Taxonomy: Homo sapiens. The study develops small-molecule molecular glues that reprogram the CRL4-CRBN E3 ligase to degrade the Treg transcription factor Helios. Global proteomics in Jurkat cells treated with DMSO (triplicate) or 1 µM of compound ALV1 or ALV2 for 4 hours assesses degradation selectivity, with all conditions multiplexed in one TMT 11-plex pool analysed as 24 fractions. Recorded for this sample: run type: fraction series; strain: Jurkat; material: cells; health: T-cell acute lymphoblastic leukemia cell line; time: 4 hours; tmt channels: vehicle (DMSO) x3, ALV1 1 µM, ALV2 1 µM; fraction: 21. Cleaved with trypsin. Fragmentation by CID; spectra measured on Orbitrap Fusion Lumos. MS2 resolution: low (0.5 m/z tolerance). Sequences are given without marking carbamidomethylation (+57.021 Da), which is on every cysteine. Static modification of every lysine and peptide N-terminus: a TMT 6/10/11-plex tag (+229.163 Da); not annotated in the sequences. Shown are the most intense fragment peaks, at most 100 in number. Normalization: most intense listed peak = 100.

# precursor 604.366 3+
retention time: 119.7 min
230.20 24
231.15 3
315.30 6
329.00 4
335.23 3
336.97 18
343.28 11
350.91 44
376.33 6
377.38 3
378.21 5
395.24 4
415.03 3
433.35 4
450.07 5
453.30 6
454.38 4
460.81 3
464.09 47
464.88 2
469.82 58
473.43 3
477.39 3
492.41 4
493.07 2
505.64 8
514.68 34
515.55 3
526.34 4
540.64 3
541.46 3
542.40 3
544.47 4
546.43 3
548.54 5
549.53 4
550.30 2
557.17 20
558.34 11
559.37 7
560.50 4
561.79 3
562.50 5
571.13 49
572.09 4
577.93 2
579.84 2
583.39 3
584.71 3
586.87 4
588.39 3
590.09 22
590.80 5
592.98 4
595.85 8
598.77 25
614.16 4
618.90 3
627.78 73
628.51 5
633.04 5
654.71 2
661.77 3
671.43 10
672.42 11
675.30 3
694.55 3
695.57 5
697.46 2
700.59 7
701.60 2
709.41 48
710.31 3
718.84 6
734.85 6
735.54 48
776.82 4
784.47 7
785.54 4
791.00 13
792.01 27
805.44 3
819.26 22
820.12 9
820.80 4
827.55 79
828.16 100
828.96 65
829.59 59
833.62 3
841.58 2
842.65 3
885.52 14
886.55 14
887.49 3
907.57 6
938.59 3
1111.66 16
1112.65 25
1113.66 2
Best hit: IKPETILYYGR
Assignment confidence: high
PTMs: only the fixed ones; Matched intensity: 34%; Cleavages seen: 8 of 10; Protein match: Adenosine deaminase (ADA, P00813); Specificity: one end was not made by the enzyme; Stretches of unproven order: P3-E4, Y9-G10
Peaks accounted for:
mz,ion
395.24,y3
671.43,y5
784.47,y6
885.52,y7
1111.66,y9
343.28,b1
700.59,b2
350.91,b2++
464.09,b4++
514.68,b5++
571.13,b6++
627.78,b7++
709.41,b8++
819.26,b10++
315.30,a1
672.42,a2
598.77,parent-H2O+++
701.60,b2 isotope
785.54,y6 isotope